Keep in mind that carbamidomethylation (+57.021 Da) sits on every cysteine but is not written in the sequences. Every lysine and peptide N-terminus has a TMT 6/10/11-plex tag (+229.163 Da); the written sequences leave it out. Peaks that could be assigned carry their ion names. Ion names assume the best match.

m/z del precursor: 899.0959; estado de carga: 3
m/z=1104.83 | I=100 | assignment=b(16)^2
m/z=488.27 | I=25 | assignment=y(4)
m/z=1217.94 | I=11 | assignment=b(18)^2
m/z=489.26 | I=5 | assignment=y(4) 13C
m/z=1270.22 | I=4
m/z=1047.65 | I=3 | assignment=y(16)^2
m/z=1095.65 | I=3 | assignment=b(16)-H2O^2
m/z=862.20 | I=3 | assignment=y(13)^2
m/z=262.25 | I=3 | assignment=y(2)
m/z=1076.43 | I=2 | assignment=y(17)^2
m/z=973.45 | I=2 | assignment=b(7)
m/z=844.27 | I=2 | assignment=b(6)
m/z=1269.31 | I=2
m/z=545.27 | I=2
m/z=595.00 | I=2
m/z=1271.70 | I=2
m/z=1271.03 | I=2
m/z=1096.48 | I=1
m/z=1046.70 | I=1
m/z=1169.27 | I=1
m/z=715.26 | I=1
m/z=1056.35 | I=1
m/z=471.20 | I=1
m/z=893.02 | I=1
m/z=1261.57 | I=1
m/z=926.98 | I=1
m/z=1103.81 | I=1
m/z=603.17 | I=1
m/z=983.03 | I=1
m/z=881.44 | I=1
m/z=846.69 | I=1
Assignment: EGEGIEECSGTEVKEDPESR
Chance of being right: 0.99
Could also be: none
Chemical formula: C104[13C]8H181N27[15N]2O45S
Calculated mass: 2694.2696 Da
Error: -1.4 ppm
Protein: Protein 4.1 (Epb41, P48193)
Residues: 174-193
Protein's organism: Mus musculus
Measured neutral mass: 2694.266 Da

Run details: The specimen is from Mus musculus. Peptides were produced with trypsin as the protease. Fragmentation mode: CID. Fragment tolerance: 0.5 m/z.